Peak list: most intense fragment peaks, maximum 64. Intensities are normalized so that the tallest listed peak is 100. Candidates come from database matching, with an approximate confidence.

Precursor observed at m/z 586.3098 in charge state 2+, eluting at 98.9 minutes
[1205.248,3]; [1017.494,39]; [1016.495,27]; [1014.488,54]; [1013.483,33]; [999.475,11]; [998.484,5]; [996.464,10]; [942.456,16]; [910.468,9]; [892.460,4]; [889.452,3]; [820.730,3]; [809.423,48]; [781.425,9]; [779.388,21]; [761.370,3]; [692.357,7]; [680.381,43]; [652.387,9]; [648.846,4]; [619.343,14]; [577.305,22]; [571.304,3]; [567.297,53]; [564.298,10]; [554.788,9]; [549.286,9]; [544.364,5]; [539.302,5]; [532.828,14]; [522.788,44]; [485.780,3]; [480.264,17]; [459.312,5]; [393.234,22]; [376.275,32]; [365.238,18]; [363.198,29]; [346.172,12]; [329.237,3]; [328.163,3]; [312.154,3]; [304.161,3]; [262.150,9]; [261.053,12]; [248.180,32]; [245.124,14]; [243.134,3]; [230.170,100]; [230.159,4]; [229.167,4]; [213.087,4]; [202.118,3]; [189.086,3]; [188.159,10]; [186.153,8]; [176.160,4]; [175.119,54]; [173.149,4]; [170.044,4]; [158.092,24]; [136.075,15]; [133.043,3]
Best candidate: [TMT6plex]-YSSLETSR (99%)
Calculated mass: 1170.6084 Da; Error: -2.8 ppm; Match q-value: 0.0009; Organism: Homo sapiens
Explained peaks:
immonium Y: 136.075
y1-NH3: 158.092
y1: 175.119
int TS: 189.086
whole tag: 230.170
int LE: 243.134
y2-NH3: 245.124
y2: 262.150
y3-NH3: 346.172
y3: 363.198
a1: 365.238
b1: 393.234
b2: 480.264
a3: 539.302
b3-H2O: 549.286
b3: 567.297
p-H2O++: 577.305
a4: 652.387
b4: 680.381
y6: 692.357
y7: 779.388
a5: 781.425
b5: 809.423
b6-H2O: 892.460
b6: 910.468

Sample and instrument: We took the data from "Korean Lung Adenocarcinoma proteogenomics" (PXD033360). Source species: Homo sapiens. Experimental condition: material: lung tissue; clinical group: never-smoker lung adenocarcinoma without EGFR or ALK alteration; extract: tryptic peptides, high-pH reversed-phase fraction, global proteome; fraction: 7. enzyme=trypsin. Acquisition: HCD on Q Exactive.